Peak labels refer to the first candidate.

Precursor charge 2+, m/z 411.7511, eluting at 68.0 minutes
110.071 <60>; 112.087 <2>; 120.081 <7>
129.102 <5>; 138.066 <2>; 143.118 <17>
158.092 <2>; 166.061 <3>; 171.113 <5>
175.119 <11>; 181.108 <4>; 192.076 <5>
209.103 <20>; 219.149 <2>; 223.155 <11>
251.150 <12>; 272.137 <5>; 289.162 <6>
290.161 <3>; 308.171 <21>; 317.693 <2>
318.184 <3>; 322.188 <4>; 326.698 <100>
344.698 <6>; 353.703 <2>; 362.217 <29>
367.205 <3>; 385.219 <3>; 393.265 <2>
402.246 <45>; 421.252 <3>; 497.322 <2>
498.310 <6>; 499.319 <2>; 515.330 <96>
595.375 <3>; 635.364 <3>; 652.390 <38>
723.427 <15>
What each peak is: 175.119 is y1; 289.162 is y2; 402.246 is y3; 515.330 is y4; 652.390 is y5; 326.698 is y5 2+; 723.427 is y6; 362.217 is y6 2+; 171.113 is b2; 308.171 is b3; 421.252 is b4; 158.092 is y1-NH3; 272.137 is y2-NH3; 385.219 is y3-NH3; 497.322 is y4-H2O; 635.364 is y5-NH3; 318.184 is y5-NH3 2+; 353.703 is y6-NH3 2+; 290.161 is b3-H2O; 143.118 is a2; 181.108 is int. AH-CO; 209.103 is int. AH; 223.155 is int. HL-CO; 251.150 is int. HL; 322.188 is int. AHL; 110.071 is imm(H); 112.087 is imm(R-NH3)
Candidate: VAHLLNR
Estimated confidence: almost certain
Modified residues: none
Chemical formula: C36H63N13O9
Theoretical neutral mass: 821.4872 Da
Precursor mass error: +0.6 ppm
Intensity explained: 91%
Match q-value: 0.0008
Protein: Cytochrome b-c1 complex subunit 2, mitochondrial (QCR2, P07257)
Location: 47-53
Cleavage: one end was not made by the enzyme
Stretches of unproven order: none

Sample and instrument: Sample origin: Saccharomyces cerevisiae. Proteolysis was carried out with trypsin. Acquisition was done on Orbitrap Exploris 480.